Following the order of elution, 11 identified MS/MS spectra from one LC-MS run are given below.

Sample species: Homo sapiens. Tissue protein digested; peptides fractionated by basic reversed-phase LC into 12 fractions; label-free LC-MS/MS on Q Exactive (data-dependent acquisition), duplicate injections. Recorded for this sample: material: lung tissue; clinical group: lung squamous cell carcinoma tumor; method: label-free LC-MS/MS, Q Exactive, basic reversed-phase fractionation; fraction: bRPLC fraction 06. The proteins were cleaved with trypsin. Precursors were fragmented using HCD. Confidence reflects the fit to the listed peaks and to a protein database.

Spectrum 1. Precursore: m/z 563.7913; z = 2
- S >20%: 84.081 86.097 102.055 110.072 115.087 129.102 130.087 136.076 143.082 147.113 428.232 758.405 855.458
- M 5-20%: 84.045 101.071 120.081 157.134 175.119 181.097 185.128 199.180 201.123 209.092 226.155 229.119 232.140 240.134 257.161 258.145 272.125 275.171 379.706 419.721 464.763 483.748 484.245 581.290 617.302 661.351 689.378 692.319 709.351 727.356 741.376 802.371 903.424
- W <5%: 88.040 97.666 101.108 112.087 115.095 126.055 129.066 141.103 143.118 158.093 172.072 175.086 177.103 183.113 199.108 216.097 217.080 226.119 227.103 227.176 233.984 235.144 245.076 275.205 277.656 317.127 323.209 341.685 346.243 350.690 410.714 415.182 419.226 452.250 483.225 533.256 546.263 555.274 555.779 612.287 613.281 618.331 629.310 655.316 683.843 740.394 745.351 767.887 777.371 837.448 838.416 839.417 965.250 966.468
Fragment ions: 147.113 is y1 | 275.171 is y2 | 533.256 is y4 | 661.351 is y5 | 758.405 is y6 | 379.706 is y6 2+ | 855.458 is y7 | 428.232 is y7 2+ | 143.082 is b1 | 272.125 is b2 | 129.102 is y1-H2O | 130.087 is y1-NH3 | 257.161 is y2-H2O | 258.145 is y2-NH3 | 740.394 is y6-H2O | 741.376 is y6-NH3 | 837.448 is y7-H2O | 419.226 is y7-H2O 2+ | 419.721 is y7-NH3 2+ | 483.748 is y8-H2O 2+ | 484.245 is y8-NH3 2+ | 115.087 is a1 | 555.274 is prec-NH3 2+ | 199.108 is internal EP-CO | 209.092 is internal EP-H2O | 226.155 is internal PK | 227.103 is internal EP | 323.209 is internal PPK | 452.250 is internal EPPK | 581.290 is internal PPKEE | 709.351 is internal PPKEEQ | 84.045 is immonium E-H2O | 84.081 is immonium K-NH3 | 101.071 is immonium Q | 101.108 is immonium K | 102.055 is immonium E | 555.779 is prec-NH3 2+ 13C
Possible sequences:
- [+43.0058]-VEPPKEEQK | 0.99
Monoisotopic mass: 1125.5666 Da

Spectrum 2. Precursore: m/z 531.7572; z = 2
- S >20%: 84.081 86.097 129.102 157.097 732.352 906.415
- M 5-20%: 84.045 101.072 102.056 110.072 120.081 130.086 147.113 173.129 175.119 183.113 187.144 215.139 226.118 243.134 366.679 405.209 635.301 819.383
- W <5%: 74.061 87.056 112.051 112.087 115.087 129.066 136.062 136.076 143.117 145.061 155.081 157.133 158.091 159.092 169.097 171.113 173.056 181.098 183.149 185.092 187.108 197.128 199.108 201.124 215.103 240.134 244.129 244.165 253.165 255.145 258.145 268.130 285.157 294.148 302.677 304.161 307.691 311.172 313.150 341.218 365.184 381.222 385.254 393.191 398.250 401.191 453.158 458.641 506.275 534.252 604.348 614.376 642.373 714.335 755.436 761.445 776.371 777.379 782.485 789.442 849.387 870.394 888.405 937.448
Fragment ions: 175.119 is y1 | 304.161 is y2 | 405.209 is y3 | 534.252 is y4 | 635.301 is y5 | 732.352 is y6 | 366.679 is y6 2+ | 819.383 is y7 | 906.415 is y8 | 157.097 is b1 | 244.129 is b2 | 158.091 is y1-NH3 | 714.335 is y6-H2O | 401.191 is y7-H2O 2+ | 226.118 is b2-H2O | 313.150 is b3-H2O | 129.102 is a1 | 171.113 is internal PT-CO | 181.098 is internal PT-H2O | 185.092 is internal SP | 199.108 is internal PT | 74.061 is immonium T | 84.045 is immonium E-H2O | 86.097 is immonium L/I | 102.056 is immonium E | 112.087 is immonium R-NH3
Possible sequences:
- [+43.0058]-ISSPTETER | 0.99
Monoisotopic mass: 1061.4989 Da

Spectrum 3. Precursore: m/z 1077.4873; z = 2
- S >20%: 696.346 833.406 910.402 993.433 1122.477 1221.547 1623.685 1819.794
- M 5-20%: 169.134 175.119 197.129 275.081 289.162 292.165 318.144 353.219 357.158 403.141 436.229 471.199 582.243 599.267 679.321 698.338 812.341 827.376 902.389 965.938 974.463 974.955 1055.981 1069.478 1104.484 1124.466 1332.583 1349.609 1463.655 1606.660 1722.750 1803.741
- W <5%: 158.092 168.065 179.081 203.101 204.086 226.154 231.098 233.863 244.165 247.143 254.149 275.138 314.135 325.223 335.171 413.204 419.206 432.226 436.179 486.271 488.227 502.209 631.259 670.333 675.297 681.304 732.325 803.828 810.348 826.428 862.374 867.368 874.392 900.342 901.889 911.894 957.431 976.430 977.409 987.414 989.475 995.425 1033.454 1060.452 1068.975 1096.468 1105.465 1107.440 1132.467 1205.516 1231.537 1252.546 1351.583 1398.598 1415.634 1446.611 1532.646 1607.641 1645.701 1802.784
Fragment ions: 175.119 is y1 | 289.162 is y2 | 436.229 is y3 | 696.346 is y5 | 833.406 is y6 | 993.433 is y7 | 1122.477 is y8 | 1221.547 is y9 | 1349.609 is y10 | 675.297 is y10 2+ | 1463.655 is y11 | 732.325 is y11 2+ | 1623.685 is y12 | 812.341 is y12 2+ | 1722.750 is y13 | 1819.794 is y14 | 910.402 is y14 2+ | 974.463 is y15 2+ | 335.171 is b2 | 432.226 is b3 | 158.092 is y1-NH3 | 419.206 is y3-NH3 | 679.321 is y5-NH3 | 1105.465 is y8-NH3 | 1332.583 is y10-NH3 | 1446.611 is y11-NH3 | 1606.660 is y12-NH3 | 803.828 is y12-NH3 2+ | 1802.784 is y14-NH3 | 901.889 is y14-NH3 2+ | 965.938 is y15-NH3 2+ | 318.144 is b2-NH3 | 179.081 is a1 | 1068.975 is prec-NH3 2+ | 169.134 is internal PV-CO | 197.129 is internal PV | 226.154 is internal KP | 275.081 is internal C[+57.0215]N | 325.223 is internal KPV | 357.158 is internal PVC[+57.0215] | 403.141 is internal C[+57.0215]NQ | 471.199 is internal PVC[+57.0215]N | 502.209 is internal VC[+57.0215]NQ | 1069.478 is prec-NH3 2+ 13C
Possible sequences:
- [+43.0058]-YKPVC[+57.0215]NQVEC[+57.0215]HPYFNR | 0.99
Monoisotopic mass: 2152.9571 Da

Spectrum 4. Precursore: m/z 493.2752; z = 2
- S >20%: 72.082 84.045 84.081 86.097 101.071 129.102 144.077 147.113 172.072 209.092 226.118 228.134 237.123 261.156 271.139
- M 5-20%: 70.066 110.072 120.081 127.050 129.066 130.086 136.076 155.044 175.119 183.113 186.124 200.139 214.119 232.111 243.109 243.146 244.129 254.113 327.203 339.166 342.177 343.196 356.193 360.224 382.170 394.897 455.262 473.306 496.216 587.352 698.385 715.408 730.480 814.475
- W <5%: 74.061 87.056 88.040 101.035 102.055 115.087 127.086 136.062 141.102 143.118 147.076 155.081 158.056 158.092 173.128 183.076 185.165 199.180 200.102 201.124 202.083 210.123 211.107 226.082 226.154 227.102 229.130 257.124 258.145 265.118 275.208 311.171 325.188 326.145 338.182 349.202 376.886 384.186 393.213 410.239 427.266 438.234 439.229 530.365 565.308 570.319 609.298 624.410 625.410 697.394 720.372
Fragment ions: 147.113 is y1 | 261.156 is y2 | 360.224 is y3 | 473.306 is y4 | 587.352 is y5 | 715.408 is y6 | 814.475 is y7 | 172.072 is b1 | 271.139 is b2 | 129.102 is y1-H2O | 130.086 is y1-NH3 | 244.129 is y2-NH3 | 343.196 is y3-NH3 | 570.319 is y5-NH3 | 698.385 is y6-NH3 | 254.113 is b2-NH3 | 382.170 is b3-NH3 | 496.216 is b4-NH3 | 609.298 is b5-NH3 | 144.077 is a1 | 243.146 is a2 | 186.124 is internal VN-CO | 200.139 is internal VQ-CO | 214.119 is internal VN | 228.134 is internal VQ | 243.109 is internal QN | 327.203 is internal NLV | 342.177 is internal VQN | 356.193 is internal QNL | 455.262 is internal VQNL | 72.082 is immonium V | 84.045 is immonium Q-NH3 | 84.081 is immonium K-NH3 | 86.097 is immonium L/I | 87.056 is immonium N | 101.071 is immonium Q
Possible sequences:
- [+43.0058]-QVQNLVNK | 0.99
Monoisotopic mass: 984.5352 Da

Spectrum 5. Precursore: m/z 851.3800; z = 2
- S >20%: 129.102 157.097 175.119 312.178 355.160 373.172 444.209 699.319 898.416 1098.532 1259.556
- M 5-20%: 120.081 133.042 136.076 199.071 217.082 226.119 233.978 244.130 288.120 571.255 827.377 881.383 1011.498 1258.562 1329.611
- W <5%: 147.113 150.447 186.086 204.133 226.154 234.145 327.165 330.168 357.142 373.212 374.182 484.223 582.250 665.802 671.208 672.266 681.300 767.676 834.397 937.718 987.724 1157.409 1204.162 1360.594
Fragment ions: 175.119 is y1 | 312.178 is y2 | 484.223 is y4 | 571.255 is y5 | 699.319 is y6 | 827.377 is y7 | 898.416 is y8 | 1011.498 is y9 | 1098.532 is y10 | 1258.562 is y11 | 157.097 is b1 | 244.130 is b2 | 373.172 is b3 | 444.209 is b4 | 881.383 is y8-NH3 | 226.119 is b2-H2O | 355.160 is b3-H2O | 129.102 is a1 | 199.071 is internal SE-H2O | 217.082 is internal SE | 288.120 is internal SEA | 133.042 is immonium C(cam) | 1259.556 is y11 13C
Possible sequences:
- [+43.0058]-ISEAC[+57.0215]SLAQQSGDHR | 0.90
Monoisotopic mass: 1700.7536 Da

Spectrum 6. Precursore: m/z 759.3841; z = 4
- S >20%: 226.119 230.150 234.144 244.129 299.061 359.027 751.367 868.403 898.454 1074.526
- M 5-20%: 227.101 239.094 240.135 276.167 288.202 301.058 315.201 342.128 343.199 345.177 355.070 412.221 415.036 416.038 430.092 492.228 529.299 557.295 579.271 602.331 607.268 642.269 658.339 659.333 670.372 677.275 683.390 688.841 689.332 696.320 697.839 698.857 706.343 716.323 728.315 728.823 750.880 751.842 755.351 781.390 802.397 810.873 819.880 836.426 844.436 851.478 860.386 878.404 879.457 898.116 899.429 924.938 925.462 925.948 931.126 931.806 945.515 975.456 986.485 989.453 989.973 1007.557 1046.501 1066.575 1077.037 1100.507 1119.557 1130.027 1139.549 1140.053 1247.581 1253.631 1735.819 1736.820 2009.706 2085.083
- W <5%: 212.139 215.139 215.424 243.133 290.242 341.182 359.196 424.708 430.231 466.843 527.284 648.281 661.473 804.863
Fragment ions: 234.144 is y2 | 492.228 is y4 | 751.367 is y6 | 879.457 is y7 | 1007.557 is y8 | 697.839 is y11 2+ | 755.351 is y12 2+ | 819.880 is y13 2+ | 1735.819 is y14 | 868.403 is y14 2+ | 579.271 is y14 3+ | 924.938 is y15 2+ | 989.453 is y16 2+ | 1074.526 is y18 2+ | 802.397 is y20 3+ | 1253.631 is y21 2+ | 898.116 is y23 3+ | 931.126 is y24 3+ | 244.129 is b2 | 343.199 is b3 | 430.231 is b4 | 529.299 is b5 | 345.177 is y3-H2O | 1119.557 is y9-NH3 | 688.841 is y11-H2O 2+ | 689.332 is y11-NH3 2+ | 810.873 is y13-H2O 2+ | 1130.027 is y19-H2O 2+ | 226.119 is b2-H2O | 412.221 is b4-H2O | 315.201 is a3 | 212.139 is internal TK-H2O | 215.139 is internal LE-CO | 227.101 is internal PE | 230.150 is internal TK | 243.133 is internal LE | 342.128 is internal PED | 898.454 is y23 3+ 13C | 1736.820 is y14 13C
Possible sequences:
- [+43.0058]-SLVSVTKEGLELPEDEEEKKKMEESK | 0.99
Monoisotopic mass: 3033.5064 Da

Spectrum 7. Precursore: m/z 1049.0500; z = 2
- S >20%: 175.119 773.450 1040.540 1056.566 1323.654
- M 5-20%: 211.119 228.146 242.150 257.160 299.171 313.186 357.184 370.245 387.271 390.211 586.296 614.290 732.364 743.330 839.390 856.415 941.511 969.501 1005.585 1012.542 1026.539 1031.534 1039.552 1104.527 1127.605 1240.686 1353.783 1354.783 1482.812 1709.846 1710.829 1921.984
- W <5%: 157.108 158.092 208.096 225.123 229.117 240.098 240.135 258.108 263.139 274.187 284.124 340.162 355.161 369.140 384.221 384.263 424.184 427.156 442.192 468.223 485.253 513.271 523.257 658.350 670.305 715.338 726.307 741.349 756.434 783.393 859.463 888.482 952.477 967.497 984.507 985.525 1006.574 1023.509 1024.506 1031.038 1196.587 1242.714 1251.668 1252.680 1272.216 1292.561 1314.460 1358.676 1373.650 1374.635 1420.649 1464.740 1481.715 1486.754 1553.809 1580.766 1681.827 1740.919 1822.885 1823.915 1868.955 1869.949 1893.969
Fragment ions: 175.119 is y1 | 274.187 is y2 | 387.271 is y3 | 773.450 is y7 | 888.482 is y8 | 1056.566 is y10 | 1127.605 is y11 | 1240.686 is y12 | 1353.783 is y13 | 1482.812 is y14 | 1868.955 is y17 | 228.146 is b2 | 357.184 is b3 | 485.253 is b4 | 614.290 is b5 | 743.330 is b6 | 856.415 is b7 | 969.501 is b8 | 1040.540 is b9 | 1323.654 is b12 | 1481.715 is b14 | 1709.846 is b16 | 1921.984 is b18 | 157.108 is y1-H2O | 158.092 is y1-NH3 | 257.160 is y2-NH3 | 370.245 is y3-NH3 | 756.434 is y7-NH3 | 941.511 is y9-H2O | 211.119 is b2-NH3 | 340.162 is b3-NH3 | 468.223 is b4-NH3 | 726.307 is b6-NH3 | 839.390 is b7-NH3 | 952.477 is b8-NH3 | 1023.509 is b9-NH3 | 732.364 is b14-H2O 2+ | 586.296 is a5 | 715.338 is a6 | 1012.542 is a9 | 1039.552 is prec-H2O 2+ | 229.117 is internal VE | 240.098 is internal EQ-H2O | 240.135 is internal APA | 258.108 is internal EQ | 284.124 is internal PAD | 355.161 is internal APAD | 442.192 is internal PADGT | 1024.506 is b9-NH3 13C | 1354.783 is y13 13C | 1869.949 is y17 13C
Possible sequences:
- AREQEELLAPADGTVELVR at M+1 | 0.90
Monoisotopic mass: 2095.0909 Da

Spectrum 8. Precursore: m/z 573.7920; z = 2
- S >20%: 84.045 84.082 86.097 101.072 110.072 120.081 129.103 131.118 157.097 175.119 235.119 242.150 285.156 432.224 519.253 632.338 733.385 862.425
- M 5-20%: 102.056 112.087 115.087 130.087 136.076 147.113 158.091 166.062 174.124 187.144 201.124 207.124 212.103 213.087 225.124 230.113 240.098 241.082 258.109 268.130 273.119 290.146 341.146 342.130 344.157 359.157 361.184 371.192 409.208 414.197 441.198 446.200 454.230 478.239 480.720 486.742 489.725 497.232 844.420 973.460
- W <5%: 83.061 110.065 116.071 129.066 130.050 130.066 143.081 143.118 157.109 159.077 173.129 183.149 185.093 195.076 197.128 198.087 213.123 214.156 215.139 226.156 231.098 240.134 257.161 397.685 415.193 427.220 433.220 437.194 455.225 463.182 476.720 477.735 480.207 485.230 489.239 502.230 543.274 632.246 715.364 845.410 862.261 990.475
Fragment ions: 175.119 is y1 | 290.146 is y2 | 361.184 is y3 | 432.224 is y4 | 519.253 is y5 | 632.338 is y6 | 733.385 is y7 | 862.425 is y8 | 157.097 is b1 | 285.156 is b2 | 414.197 is b3 | 715.364 is b6 | 157.109 is y1-H2O | 158.091 is y1-NH3 | 273.119 is y2-NH3 | 344.157 is y3-NH3 | 415.193 is y4-NH3 | 502.230 is y5-NH3 | 844.420 is y8-H2O | 973.460 is y9-NH3 | 486.742 is y9-H2O 2+ | 268.130 is b2-NH3 | 497.232 is b4-H2O | 129.103 is a1 | 257.161 is a2 | 115.087 is internal AA-CO | 143.081 is internal AA | 159.077 is internal SA | 173.129 is internal LS-CO | 187.144 is internal TL-CO | 197.128 is internal TL-H2O | 201.124 is internal LS | 212.103 is internal SAA-H2O | 213.087 is internal ET-H2O | 215.139 is internal TL | 230.113 is internal SAA | 231.098 is internal ET | 240.098 is internal QE-H2O | 258.109 is internal QE | 341.146 is internal QET-H2O | 359.157 is internal QET | 84.045 is immonium E-H2O | 86.097 is immonium L/I | 101.072 is immonium Q | 102.056 is immonium E | 112.087 is immonium R-NH3
Possible sequences:
- [+43.0058]-LQETLSAADR | 0.99
Monoisotopic mass: 1145.5677 Da

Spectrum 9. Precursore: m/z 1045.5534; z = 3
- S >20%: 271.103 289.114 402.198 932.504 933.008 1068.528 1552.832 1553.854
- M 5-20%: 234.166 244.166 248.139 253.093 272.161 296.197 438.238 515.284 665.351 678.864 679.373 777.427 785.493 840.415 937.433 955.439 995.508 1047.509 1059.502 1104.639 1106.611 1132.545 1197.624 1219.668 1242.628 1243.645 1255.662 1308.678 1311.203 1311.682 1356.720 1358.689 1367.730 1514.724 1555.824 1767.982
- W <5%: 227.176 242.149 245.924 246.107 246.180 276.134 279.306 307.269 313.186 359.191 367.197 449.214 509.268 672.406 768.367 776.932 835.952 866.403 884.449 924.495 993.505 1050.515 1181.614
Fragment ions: 246.180 is y2 | 672.406 is y6 | 785.493 is y7 | 1104.639 is y10 | 1219.668 is y11 | 1356.720 is y12 | 678.864 is y12 2+ | 1552.832 is y14 | 776.932 is y14 2+ | 289.114 is b3 | 402.198 is b4 | 515.284 is b5 | 271.103 is b3-H2O | 272.161 is internal TGL | 449.214 is internal PVHD | 777.427 is y14 2+ 13C
Possible sequences:
- [+43.0058]-STGLILDSGATHTTAIPVHDGYVLQQGIVK | 0.90
Monoisotopic mass: 3133.6408 Da

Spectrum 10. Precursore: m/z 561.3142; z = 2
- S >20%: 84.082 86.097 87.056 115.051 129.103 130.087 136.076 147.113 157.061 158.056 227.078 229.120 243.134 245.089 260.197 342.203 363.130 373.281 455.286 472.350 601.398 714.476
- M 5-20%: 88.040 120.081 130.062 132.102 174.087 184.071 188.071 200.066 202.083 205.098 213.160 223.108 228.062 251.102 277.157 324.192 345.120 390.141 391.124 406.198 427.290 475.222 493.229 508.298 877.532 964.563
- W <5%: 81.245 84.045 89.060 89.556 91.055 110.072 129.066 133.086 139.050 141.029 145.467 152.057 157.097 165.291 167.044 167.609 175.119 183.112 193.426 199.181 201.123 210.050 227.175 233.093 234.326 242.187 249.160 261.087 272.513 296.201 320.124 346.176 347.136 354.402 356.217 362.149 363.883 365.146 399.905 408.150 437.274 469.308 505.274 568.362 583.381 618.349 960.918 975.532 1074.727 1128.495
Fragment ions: 147.113 is y1 | 260.197 is y2 | 373.281 is y3 | 472.350 is y4 | 601.398 is y5 | 714.476 is y6 | 877.532 is y7 | 964.563 is y8 | 158.056 is b1 | 245.089 is b2 | 408.150 is b3 | 129.103 is y1-H2O | 130.087 is y1-NH3 | 242.187 is y2-H2O | 583.381 is y5-H2O | 227.078 is b2-H2O | 228.062 is b2-NH3 | 390.141 is b3-H2O | 391.124 is b3-NH3 | 130.062 is a1 | 199.181 is internal LL-CO | 201.123 is internal EV-CO | 213.160 is internal VL | 223.108 is internal SY-CO | 227.175 is internal LL | 229.120 is internal EV | 233.093 is internal SY-H2O | 243.134 is internal LE | 249.160 is internal YL-CO | 251.102 is internal SY | 277.157 is internal YL | 324.192 is internal LEV-H2O | 342.203 is internal LEV | 406.198 is internal YLE | 455.286 is internal LEVL | 493.229 is internal SYLE | 84.045 is immonium E-H2O | 84.082 is immonium K-NH3 | 86.097 is immonium L/I | 87.056 is immonium N | 136.076 is immonium Y
Possible sequences:
- [+43.0058]-NSYLEVLLK | 0.99
Monoisotopic mass: 1120.6128 Da

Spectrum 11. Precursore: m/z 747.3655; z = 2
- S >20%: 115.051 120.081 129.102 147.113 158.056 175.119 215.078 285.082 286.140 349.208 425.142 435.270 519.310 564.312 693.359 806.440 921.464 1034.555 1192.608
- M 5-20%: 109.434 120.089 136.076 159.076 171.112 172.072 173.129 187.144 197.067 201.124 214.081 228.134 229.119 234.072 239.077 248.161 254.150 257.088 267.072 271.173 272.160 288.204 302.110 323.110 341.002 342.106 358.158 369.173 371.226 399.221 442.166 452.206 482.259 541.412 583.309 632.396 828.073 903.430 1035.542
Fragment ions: 175.119 is y1 | 288.204 is y2 | 435.270 is y3 | 564.312 is y4 | 693.359 is y5 | 806.440 is y6 | 921.464 is y7 | 1034.555 is y8 | 1192.608 is y10 | 158.056 is b1 | 215.078 is b2 | 302.110 is b3 | 271.173 is y2-NH3 | 197.067 is b2-H2O | 285.082 is b3-NH3 | 342.106 is b4-NH3 | 442.166 is b5-H2O | 159.076 is internal GT | 201.124 is internal LD-CO | 229.119 is internal LD | 254.150 is internal GTL-H2O | 272.160 is internal GTL | 358.158 is internal DLE | 120.081 is immonium F
Possible sequences:
- [+43.0058]-NGSGTLDLEEFLR | 0.99
Monoisotopic mass: 1492.7158 Da